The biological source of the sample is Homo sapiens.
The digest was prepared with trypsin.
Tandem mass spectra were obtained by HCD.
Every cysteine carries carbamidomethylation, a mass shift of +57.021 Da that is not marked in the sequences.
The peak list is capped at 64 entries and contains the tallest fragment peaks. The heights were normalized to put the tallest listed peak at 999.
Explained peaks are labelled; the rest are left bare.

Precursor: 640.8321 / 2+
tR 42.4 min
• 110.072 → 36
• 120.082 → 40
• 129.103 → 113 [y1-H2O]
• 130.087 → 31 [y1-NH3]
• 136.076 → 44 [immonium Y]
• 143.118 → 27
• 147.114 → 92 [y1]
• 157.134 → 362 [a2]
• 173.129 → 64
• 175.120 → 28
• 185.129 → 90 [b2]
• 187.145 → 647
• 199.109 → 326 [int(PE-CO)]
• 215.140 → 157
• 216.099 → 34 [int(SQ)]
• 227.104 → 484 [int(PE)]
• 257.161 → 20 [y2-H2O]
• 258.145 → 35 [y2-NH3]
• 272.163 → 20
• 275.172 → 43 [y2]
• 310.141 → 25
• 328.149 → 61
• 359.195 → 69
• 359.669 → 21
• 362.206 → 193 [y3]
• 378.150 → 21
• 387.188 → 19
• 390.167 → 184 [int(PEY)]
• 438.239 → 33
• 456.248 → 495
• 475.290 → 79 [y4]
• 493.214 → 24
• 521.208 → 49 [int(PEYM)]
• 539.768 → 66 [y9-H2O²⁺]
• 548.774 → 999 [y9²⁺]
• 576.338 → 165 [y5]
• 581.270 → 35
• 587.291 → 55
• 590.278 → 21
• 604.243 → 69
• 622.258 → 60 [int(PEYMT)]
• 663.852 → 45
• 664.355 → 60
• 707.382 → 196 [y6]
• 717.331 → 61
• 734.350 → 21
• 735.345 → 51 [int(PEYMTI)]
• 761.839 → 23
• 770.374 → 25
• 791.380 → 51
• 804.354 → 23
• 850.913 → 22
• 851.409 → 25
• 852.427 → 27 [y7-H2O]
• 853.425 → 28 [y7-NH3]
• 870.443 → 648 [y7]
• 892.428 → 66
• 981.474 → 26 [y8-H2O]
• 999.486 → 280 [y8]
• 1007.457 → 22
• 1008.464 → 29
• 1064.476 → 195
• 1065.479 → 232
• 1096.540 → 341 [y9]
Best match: AIPEYMTISQK (0.99)
Molecular formula: C57H93N13O18S
Calculated mass: 1279.6482 Da
Bond coverage: 9 of 10
Source protein: V-type proton ATPase subunit E 2 (ATP6V1E2, Q96A05)
Location: 151-161
Protein's organism: Homo sapiens
Apparently also in the isolation window: TLGDTGFMPPDK (2+, m/z 639.81): b2 215.140, b3 272.163, y3 359.195, b4 387.188, y4 456.248, y5 587.291, y7 791.380, y8 892.428, y9 1007.457, y10 1064.476